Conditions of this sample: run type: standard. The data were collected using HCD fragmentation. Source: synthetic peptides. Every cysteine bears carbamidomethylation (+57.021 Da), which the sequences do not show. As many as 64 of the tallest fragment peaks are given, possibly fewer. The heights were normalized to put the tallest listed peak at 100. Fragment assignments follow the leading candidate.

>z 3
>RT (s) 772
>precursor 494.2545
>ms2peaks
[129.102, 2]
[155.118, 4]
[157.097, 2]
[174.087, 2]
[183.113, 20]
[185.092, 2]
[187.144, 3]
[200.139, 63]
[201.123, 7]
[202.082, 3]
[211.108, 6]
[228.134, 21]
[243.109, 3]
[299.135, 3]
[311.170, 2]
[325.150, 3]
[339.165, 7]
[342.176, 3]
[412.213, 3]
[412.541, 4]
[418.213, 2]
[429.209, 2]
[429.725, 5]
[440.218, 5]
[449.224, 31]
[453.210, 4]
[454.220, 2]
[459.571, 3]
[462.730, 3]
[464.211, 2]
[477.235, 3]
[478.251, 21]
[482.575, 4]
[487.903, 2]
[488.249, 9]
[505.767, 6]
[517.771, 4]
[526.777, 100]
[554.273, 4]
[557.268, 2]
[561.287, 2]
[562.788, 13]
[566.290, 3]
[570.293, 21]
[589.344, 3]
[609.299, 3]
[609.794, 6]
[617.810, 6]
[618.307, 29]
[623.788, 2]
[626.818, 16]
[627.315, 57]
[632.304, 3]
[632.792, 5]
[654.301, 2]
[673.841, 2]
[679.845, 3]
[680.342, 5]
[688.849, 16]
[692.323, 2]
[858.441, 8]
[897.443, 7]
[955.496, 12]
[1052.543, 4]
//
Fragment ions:
m/z 589.344: y5
m/z 858.441: y8 +PGD
m/z 429.725: y8²⁺
m/z 955.496: y9 +P
m/z 478.251: y9²⁺
m/z 1052.543: y10 +P
m/z 526.777: y10²⁺
m/z 570.293: y11²⁺ +S
m/z 627.315: y12²⁺ +N
m/z 228.134: b2 +NI
m/z 342.176: b3 +N
m/z 429.209: b4 +S
m/z 129.102: y1-H2O
m/z 517.771: y10-H2O²⁺
m/z 561.287: y11-H2O²⁺
m/z 618.307: y12-H2O²⁺
m/z 211.108: b2-NH3
m/z 325.150: b3-NH3
m/z 200.139: a2
m/z 488.249: parent-H2O³⁺
m/z 157.097: int SP-CO
m/z 174.087: int NS-CO
m/z 185.092: int SP
m/z 202.082: int NS
m/z 299.135: int NSP
m/z 464.211: int PPPGD
Suggested sequence: NINSPPPGDQARSK (0.90)
Modified residues: none | Error: -0.9 ppm | Cleavages seen: 6 of 13 | Stretches of unproven order: N1-I2, P7-D9, Q10-K14